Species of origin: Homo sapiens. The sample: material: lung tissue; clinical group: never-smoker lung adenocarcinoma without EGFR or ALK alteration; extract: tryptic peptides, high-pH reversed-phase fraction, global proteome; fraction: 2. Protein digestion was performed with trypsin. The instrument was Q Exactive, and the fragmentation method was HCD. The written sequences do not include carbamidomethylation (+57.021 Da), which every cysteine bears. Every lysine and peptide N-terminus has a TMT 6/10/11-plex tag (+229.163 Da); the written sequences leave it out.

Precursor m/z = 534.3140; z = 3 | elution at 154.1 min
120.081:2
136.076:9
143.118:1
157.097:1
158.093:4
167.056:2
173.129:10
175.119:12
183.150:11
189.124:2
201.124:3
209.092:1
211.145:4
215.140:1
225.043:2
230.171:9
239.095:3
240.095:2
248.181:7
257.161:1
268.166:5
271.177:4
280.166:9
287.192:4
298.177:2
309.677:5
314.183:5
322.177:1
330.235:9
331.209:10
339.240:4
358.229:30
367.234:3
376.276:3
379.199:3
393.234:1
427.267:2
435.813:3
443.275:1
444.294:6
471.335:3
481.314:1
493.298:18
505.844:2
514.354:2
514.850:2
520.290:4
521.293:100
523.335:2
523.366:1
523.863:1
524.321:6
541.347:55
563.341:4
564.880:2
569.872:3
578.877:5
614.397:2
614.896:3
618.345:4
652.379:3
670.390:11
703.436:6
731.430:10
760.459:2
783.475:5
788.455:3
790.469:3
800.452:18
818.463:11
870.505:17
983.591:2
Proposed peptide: GAYPLSIEPIGVR [0.99]
PTMs: only the fixed ones
Molecular formula: C71[13C]4H122N17[15N]O20
Theoretical neutral mass: 1599.9187 Da
Error: +0.9 ppm
Protein: Ceruloplasmin (CP, P00450)
Protein's organism: Homo sapiens
Neutral mass: 1599.920 Da
Explained peaks: imm(Y) at 136.076; internal GV at 157.097; y1-NH3 at 158.093; internal LS-CO at 173.129; y1 at 175.119; internal PL-CO at 183.150; internal LS at 201.124; internal PL at 211.145; intact tag at 230.171; y2-NH3 at 257.161; internal PIG at 268.166; y5 2+ at 271.177; internal PLS-H2O at 280.166; b1 at 287.192; internal PLS at 298.177; y3-NH3 at 314.183; a2 at 330.235; y3 at 331.209; b2 at 358.229; internal PIGV at 367.234; y4-NH3 at 427.267; y4 at 444.294; a3 at 493.298; b3 at 521.293; y5-NH3 at 524.321; y5 at 541.347; b4 at 618.345; y6-H2O at 652.379; y6 at 670.390; a5 at 703.436; b5 at 731.430; y7 at 783.475; a6 at 790.469; b6-H2O at 800.452; b6 at 818.463; y8 at 870.505; y9 at 983.591